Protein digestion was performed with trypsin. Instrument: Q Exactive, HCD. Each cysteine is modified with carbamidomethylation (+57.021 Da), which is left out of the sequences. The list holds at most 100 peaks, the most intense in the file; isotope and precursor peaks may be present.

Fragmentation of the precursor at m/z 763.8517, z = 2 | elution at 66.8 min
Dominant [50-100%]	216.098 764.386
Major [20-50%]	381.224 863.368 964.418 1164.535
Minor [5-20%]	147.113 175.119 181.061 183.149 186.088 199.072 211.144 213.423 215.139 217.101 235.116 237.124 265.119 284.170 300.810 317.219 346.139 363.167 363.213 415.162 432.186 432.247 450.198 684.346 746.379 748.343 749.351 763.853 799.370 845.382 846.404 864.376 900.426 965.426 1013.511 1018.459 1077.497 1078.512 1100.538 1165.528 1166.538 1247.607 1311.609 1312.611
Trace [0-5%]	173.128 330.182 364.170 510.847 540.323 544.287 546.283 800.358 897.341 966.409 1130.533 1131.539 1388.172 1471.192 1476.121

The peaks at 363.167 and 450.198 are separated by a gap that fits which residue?
They sit 87.031 apart, and that matches serine (S) (residue mass 87.032).

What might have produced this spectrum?
1. SQFSLTN(deam)GM(ox)YPHK, 98%

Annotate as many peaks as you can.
[(147.113, "y1"), (199.072, "b2-17"), (215.139, "internal LT"), (216.098, "b2"), (217.101, "b2+i"), (284.170, "y2"), (346.139, "b3-17"), (363.167, "b3"), (363.213, "y3-18"), (364.170, "b3+i"), (381.224, "y3"), (432.186, "y7^2"), (450.198, "b4"), (544.287, "y4"), (684.346, "y6-64"), (748.343, "y6"), (749.351, "y6+i"), (763.853, "precursor^2"), (799.370, "y7-64"), (863.368, "y7"), (864.376, "y7+i"), (900.426, "y8-64"), (964.418, "y8"), (965.426, "y8+i"), (1077.497, "y9"), (1100.538, "y10-64"), (1164.535, "y10"), (1165.528, "y10+i"), (1166.538, "y10+2i"), (1247.607, "y11-64"), (1311.609, "y11"), (1312.611, "y11+i")]